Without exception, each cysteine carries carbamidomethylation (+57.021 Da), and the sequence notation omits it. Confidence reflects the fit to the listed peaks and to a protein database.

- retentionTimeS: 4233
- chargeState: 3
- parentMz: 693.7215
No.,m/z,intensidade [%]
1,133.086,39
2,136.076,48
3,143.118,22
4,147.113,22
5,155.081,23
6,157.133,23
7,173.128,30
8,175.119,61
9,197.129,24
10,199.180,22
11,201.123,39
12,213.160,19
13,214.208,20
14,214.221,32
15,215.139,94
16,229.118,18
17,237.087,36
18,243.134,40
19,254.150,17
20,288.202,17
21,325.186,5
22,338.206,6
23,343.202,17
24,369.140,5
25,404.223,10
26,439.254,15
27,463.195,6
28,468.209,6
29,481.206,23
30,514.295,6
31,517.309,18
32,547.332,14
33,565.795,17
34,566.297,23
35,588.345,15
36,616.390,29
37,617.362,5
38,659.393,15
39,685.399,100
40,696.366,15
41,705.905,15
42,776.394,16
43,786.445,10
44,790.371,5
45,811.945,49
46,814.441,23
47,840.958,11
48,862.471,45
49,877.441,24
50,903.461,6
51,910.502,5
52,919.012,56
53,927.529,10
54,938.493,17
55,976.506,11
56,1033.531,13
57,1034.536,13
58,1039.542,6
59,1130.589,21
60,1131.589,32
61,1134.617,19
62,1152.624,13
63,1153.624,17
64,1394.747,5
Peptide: EIITPDRVVEIEPALASAR [99%]
Precursor mass error: +2.6 ppm
Explained intensity: 50%
Bonds covered: 11 of 18
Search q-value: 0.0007
Residues the ladder does not order: E1-I2, P5-D6, R7-E10, A16-A18
Labelled peaks: 175.119 y1 +R, 404.223 y4 +ASA, 517.309 y5 +L, 588.345 y6 +A, 685.399 y7 +P, 343.202 y7 2+, 814.441 y8 +E, 927.529 y9 +I, 705.905 y13 2+, 811.945 y15 2+ +PD, 862.471 y16 2+ +T, 919.012 y17 2+ +I, 243.134 b2 +EI, 1152.624 b10, 1394.747 b12 +IE, 910.502 y9-NH3, 1039.542 y10-NH3, 338.206 b3-H2O, 439.254 b4-H2O, 1134.617 b10-H2O, 215.139 a2, 201.123 internal-VE-CO, 229.118 internal-VE, 696.366 internal-PDRVVE, 1153.624 b10 isotope

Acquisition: The protease used was trypsin. The experiment used Q Exactive as its mass spectrometer.